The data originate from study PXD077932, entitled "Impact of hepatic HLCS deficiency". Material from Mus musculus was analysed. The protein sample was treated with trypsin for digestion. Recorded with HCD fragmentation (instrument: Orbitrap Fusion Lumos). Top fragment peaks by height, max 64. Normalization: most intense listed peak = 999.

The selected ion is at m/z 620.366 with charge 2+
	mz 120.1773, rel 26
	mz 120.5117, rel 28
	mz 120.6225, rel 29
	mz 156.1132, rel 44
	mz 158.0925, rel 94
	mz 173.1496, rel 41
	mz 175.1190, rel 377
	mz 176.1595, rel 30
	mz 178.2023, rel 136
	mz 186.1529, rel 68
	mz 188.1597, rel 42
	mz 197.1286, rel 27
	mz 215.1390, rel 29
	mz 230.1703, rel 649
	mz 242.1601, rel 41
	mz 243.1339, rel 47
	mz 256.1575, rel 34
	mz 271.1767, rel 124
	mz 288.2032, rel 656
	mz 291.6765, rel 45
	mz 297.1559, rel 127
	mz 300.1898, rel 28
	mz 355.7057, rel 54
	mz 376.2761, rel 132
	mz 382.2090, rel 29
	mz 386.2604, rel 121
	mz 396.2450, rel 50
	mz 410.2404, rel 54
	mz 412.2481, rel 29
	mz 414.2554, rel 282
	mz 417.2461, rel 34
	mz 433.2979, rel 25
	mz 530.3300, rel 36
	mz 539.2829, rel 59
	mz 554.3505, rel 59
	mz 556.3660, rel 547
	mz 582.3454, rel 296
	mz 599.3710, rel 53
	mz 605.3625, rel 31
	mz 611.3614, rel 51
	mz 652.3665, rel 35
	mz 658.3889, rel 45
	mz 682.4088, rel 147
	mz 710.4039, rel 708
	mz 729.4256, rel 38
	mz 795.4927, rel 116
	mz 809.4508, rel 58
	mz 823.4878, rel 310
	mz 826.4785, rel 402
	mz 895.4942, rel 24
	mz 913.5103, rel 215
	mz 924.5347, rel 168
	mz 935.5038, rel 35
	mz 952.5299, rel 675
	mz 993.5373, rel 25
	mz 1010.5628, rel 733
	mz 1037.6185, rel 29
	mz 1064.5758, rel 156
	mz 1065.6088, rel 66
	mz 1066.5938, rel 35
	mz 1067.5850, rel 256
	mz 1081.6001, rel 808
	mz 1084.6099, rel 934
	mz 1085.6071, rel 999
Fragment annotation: 158.0925 = y1-NH3 | 175.1190 = y1 | 215.1390 = internal-LE-CO | 230.1703 = whole tag | 243.1339 = internal-LE | 271.1767 = y2-NH3 | 288.2032 = y2 | 297.1559 = internal-PAQ | 386.2604 = a2 | 396.2450 = b2-H2O | 410.2404 = internal-PAQL | 414.2554 = b2 | 417.2461 = y3 | 530.3300 = y4 | 539.2829 = internal-PAQLE | 554.3505 = a4 | 582.3454 = b4 | 611.3614 = precursor-H2O++ | 652.3665 = internal-PAQLEL | 658.3889 = y5 | 682.4088 = a5 | 710.4039 = b5 | 729.4256 = y6 | 795.4927 = a6 | 809.4508 = y7-NH3 | 823.4878 = b6 | 826.4785 = y7 | 895.4942 = y8-H2O | 913.5103 = y8 | 924.5347 = a7 | 935.5038 = b7-NH3 | 952.5299 = b7 | 1037.6185 = a8 | 1065.6088 = b8
Hits: {"(tmt)-PSPAQLELR": "very strong"}
Modified residues: a TMT 6/10/11-plex tag on the N-terminus; Elemental formula: C52[13C]4H95N14[15N]O16; Explained intensity: 53%; From protein: Pyridoxal kinase (Pdxk, Q8K183); Position in protein: 284-292; Protein's organism: Mus musculus; Residues whose order the peaks leave open: none